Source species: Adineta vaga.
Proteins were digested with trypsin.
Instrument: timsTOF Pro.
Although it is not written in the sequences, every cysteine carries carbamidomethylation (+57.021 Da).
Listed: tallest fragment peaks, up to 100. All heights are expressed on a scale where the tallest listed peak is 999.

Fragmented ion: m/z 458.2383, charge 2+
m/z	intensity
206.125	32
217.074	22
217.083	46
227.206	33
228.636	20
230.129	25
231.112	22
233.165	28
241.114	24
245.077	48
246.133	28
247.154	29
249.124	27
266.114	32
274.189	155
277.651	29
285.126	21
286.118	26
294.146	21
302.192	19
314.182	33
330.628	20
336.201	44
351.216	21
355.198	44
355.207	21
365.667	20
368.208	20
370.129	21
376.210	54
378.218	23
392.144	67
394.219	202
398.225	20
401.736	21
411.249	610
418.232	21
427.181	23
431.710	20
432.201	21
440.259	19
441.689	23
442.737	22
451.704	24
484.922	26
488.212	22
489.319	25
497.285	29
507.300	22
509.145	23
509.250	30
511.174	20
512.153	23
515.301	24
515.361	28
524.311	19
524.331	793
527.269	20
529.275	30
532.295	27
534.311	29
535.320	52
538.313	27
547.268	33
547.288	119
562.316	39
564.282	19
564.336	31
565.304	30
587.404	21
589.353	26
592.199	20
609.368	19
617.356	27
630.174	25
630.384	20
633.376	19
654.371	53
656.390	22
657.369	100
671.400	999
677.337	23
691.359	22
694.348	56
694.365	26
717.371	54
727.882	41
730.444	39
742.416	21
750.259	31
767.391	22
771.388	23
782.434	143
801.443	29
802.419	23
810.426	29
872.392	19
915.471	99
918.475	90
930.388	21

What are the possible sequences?
DEFIHVR
ID confidence: 90%
Could also be: none found

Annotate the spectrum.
[(274.189, "y2"), (411.249, "y3"), (524.331, "y4"), (671.400, "y5"), (336.201, "y5(2+)"), (245.077, "b2"), (392.144, "b3"), (394.219, "y3-17"), (507.300, "y4-17"), (654.371, "y5-17"), (782.434, "y6-18"), (217.083, "a2"), (915.471, "p"), (497.285, "int FIHV")]

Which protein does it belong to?
Uncharacterized protein (OKA104_LOCUS15850, A0A814QUM2, Adineta steineri), residues 837 to 843 (other genes whose proteins hold it: 5).

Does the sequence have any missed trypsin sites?
Count: 0.